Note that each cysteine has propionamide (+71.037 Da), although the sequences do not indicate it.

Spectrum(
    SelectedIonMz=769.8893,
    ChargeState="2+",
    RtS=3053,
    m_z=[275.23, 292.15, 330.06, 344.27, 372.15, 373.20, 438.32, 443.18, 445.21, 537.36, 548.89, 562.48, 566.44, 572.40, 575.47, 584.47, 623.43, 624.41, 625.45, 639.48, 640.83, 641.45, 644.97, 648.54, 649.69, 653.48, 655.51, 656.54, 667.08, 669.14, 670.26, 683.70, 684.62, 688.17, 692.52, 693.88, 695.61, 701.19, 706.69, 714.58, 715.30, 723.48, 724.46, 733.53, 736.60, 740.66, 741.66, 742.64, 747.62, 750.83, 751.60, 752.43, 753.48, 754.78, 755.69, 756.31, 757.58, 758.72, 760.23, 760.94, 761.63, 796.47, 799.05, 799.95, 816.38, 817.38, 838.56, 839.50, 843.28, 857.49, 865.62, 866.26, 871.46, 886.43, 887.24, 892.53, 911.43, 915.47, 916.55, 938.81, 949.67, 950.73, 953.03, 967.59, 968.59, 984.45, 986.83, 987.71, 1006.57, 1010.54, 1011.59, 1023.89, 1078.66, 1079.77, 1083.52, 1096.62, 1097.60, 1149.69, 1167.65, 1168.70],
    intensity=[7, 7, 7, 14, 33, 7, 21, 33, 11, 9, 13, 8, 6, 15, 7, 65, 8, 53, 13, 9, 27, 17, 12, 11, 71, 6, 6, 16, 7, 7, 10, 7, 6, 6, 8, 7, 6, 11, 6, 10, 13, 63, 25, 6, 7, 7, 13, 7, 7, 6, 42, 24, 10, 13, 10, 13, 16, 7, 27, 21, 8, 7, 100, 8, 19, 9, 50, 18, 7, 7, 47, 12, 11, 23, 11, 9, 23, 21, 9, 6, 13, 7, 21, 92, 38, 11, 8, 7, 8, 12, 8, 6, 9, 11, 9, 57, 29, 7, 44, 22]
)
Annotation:
275.23 → y2 +KK
438.32 → y3 +Y
537.36 → y4 +V
624.41 → y5 +S
723.48 → y6 +V
838.56 → y7 +D
967.59 → y8 +E
1096.62 → y9 +E
548.89 → y9²⁺
1167.65 → y10 +A
584.47 → y10²⁺
714.58 → y12²⁺ +FI
372.15 → b3 +(pyro)-QFI
443.18 → b4 +A
572.40 → b5 +E
816.38 → b7 +ED
915.47 → b8 +V
1149.69 → y10-H2O
984.45 → b9-H2O
1083.52 → b10-H2O
344.27 → a3
760.94 → prec-H2O²⁺
373.20 → b3+i
625.45 → y5+i
724.46 → y6+i
817.38 → b7+i
839.50 → y7+i
916.55 → b8+i
968.59 → y8+i
1097.60 → y9+i
1168.70 → y10+i
Call: (pyro)-QFIAEEDVSVYKK (0.99)
Precursor mass error: -1.5 ppm
Share of listed intensity explained: 47%

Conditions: The protein sample was treated with trypsin for digestion. Setup: LTQ Orbitrap Velos, CID. Expect fragment mass errors of up to 0.5 m/z.